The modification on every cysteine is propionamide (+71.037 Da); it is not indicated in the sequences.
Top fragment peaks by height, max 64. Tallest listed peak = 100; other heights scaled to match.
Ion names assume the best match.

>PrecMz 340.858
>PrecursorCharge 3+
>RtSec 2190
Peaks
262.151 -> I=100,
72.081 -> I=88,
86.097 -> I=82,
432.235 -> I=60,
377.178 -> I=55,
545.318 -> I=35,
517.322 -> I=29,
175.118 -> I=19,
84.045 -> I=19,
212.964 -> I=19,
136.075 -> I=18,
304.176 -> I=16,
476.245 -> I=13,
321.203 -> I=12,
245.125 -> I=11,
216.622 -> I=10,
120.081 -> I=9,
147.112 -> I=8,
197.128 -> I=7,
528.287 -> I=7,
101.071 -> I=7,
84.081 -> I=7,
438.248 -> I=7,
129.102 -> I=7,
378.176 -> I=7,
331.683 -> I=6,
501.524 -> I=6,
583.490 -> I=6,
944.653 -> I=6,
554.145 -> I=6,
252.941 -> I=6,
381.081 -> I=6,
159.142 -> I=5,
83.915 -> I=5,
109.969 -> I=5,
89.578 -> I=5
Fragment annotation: Imm-V at 72.081 | Imm-Q-NH3 at 84.045 | Imm-L/I at 86.097 | Imm-Q at 101.071 | Imm-F at 120.081 | y1 at 175.118 | b3 2+ at 216.622 | y2-NH3 at 245.125 | y2 at 262.151 | b2 at 304.176 | y3 at 377.178 | b3 at 432.235 | y4 at 476.245 | a4 at 517.322 | b4-NH3 at 528.287 | b4 at 545.318
Sequence: RFQLVDSR
Certainty: secure
Other possibilities: none in contention
Cleavages seen: 6 of 7 | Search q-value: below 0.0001 | Protein: Thiosulfate sulfurtransferase (TST, P00586) | Position in protein: 176-183 | Organism: Bos taurus | Observed mass: 1019.552 Da

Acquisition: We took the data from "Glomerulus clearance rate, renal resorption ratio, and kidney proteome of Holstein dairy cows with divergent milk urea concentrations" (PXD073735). Organism: Bos taurus. Conditions of this sample: strain: German Holstein; material: kidney cortex and medulla; medium: total mixed ration, 15% crude protein. Enzyme used for proteolysis: trypsin. Tandem mass spectra were obtained on Q Exactive HF.